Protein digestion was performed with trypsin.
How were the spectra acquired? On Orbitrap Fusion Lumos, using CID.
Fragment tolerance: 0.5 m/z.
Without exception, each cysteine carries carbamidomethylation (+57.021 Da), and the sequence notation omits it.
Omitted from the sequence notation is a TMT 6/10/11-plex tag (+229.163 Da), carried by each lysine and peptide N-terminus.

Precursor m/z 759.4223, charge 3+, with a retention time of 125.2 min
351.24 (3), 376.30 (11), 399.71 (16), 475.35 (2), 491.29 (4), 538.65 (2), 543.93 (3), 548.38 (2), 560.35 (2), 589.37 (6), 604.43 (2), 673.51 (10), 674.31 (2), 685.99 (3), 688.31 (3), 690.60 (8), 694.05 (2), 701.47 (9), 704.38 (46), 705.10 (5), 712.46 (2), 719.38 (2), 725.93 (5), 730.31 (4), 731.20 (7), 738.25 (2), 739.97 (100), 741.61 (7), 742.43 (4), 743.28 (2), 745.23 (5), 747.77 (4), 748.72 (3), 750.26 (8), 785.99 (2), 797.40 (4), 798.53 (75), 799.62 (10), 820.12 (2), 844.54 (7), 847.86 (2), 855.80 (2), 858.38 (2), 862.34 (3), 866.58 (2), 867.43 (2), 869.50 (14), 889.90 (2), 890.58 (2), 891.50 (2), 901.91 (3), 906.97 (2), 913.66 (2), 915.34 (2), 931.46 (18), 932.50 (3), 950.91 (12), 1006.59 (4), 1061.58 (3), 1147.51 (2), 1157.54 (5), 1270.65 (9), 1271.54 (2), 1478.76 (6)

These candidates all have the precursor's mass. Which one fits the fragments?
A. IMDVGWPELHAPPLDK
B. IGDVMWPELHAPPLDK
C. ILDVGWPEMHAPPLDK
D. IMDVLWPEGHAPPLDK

A: IMDVGWPELHAPPLDK. Series b and y, matched ions: 23 for A, 19 for B, 15 for C and 19 for D.

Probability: 99%
Peak annotations:
351.24,y4++
376.30,y1
399.71,y5++
491.29,y2
560.35,y8++
589.37,b3
604.43,y3
673.51,y10++
688.31,b4
701.47,y4
704.38,b10++
739.97,b11++
785.99,y12-H2O++
798.53,y5
799.62,y5 isotope
844.54,y13++
869.50,y6
901.91,y14++
931.46,b6
932.50,b6 isotope
950.91,b15++
1006.59,y7
1157.54,b8
1270.65,b9
1271.54,b9 isotope
1478.76,b11